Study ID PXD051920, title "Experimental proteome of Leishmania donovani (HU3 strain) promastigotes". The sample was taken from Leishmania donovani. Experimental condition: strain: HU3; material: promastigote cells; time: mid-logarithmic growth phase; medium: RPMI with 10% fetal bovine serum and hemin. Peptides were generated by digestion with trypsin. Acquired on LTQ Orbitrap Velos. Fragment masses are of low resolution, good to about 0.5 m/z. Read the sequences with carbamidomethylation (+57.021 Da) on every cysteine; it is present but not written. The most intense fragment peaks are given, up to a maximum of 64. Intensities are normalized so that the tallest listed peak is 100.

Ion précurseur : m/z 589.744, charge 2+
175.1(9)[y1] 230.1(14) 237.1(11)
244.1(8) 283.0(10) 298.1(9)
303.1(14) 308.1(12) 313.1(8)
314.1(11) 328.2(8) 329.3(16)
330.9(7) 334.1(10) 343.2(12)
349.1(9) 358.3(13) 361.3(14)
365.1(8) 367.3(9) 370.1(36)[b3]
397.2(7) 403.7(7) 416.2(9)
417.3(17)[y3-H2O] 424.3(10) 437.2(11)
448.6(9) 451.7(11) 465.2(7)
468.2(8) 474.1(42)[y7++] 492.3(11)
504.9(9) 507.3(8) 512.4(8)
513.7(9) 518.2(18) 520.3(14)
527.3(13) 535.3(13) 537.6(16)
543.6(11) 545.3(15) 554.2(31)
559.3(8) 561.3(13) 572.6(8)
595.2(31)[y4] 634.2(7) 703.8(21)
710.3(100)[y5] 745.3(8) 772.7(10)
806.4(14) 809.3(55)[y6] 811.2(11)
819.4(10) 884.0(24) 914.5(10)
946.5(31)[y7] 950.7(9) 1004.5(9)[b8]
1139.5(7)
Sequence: MTHVDCMER
Conf.: 99%
Competing matches: none in contention
Molecular formula: C45H75N15O16S3
Theoretical neutral mass: 1177.4678 Da
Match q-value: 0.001
Source protein: serine--tRNA ligase (CGC20_30630, A0A3S5H6H8)
Organism: Leishmania donovani
Observed mass: 1177.473 Da